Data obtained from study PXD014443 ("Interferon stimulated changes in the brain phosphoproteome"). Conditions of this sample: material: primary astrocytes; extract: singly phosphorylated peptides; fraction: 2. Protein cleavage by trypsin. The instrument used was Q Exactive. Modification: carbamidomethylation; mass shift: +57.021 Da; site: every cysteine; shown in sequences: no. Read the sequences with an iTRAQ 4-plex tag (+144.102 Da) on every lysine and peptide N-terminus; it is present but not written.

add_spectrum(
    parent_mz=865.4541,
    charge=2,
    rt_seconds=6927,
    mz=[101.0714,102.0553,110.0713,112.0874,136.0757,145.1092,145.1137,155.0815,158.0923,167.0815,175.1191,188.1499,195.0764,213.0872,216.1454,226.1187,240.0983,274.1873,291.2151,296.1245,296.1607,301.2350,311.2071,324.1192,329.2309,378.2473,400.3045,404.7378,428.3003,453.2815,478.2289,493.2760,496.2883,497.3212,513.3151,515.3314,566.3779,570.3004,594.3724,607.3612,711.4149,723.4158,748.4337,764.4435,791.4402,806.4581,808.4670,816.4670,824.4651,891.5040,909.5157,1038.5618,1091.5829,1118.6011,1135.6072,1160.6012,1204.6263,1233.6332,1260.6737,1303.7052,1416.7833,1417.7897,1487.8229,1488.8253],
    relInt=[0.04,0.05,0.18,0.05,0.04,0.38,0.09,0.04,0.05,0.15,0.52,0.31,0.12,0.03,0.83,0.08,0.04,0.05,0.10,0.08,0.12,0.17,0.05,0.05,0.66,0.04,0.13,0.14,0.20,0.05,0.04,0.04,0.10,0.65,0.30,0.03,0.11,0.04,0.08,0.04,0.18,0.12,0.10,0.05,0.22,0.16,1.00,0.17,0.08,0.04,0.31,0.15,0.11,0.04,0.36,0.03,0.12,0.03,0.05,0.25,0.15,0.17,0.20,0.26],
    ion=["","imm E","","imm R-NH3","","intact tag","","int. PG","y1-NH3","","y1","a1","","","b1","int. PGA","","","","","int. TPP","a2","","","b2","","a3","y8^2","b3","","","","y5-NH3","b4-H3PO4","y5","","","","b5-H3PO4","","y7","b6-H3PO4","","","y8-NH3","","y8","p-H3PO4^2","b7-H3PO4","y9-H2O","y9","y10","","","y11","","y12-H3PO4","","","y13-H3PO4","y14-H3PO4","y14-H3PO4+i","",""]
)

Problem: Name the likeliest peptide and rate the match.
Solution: ALVS[Phospho]PETPPTPGALR, almost certain

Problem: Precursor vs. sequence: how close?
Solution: We calculate m/z 865.4539, so the error is +0.2 ppm.

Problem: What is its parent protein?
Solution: Rho guanine nucleotide exchange factor 17 (Arhgef17, Q80U35), residues 686 to 700.

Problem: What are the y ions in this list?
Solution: y1, y5, y7, y8, y9, y10 and y11.

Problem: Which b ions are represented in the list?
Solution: b1, b2 and b3.